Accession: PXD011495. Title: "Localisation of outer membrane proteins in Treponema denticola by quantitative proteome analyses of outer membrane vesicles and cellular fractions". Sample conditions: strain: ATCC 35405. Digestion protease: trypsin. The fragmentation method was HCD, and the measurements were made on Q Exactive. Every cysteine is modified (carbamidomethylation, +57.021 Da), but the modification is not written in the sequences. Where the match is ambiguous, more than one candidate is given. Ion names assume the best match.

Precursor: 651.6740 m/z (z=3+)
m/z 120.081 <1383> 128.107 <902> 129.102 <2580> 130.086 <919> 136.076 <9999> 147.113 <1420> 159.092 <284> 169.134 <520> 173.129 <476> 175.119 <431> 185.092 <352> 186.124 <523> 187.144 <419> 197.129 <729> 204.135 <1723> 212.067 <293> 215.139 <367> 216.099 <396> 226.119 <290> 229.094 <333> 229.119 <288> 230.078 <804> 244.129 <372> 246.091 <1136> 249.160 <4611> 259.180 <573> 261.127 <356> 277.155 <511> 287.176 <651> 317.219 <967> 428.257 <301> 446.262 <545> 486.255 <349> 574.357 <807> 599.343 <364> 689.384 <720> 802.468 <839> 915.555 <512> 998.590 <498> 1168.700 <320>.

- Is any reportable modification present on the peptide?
  Yes, it is modified: oxidation on M9.

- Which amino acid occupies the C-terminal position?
  K (lysine).

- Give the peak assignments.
  147.113 = y1+ | 204.135 = y2+ | 317.219 = y3+ | 446.262 = y4+ | 574.357 = y5+ | 689.384 = y6+ | 802.468 = y7+ | 915.555 = y8+ | 277.155 = b2+ | 129.102 = y1-H2O+ | 130.086 = y1-NH3+ | 186.124 = y2-H2O+ | 998.590 = y9-CH4SO+ | 1168.700 = y11-CH4SO+ | 249.160 = a2+ | 216.099 = int. NT | 229.094 = int. NN | 229.119 = int. ID | 230.078 = int. DN | 244.129 = int. DK | 261.127 = int. LM(+15.99) | 486.255 = int. LDKE | 136.076 = imm(Y)

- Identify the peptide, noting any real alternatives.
  YIDNNTGLM(+15.99)ILDKELGK
ID confidence: 99%

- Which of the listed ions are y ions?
  y1, y2, y3, y4, y5, y6, y7 and y8.

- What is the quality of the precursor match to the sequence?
  Computed m/z 651.6714, giving +3.9 ppm error.

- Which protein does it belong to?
  Ferritin (TDE_0449, Q73QJ4), residues 142 to 158.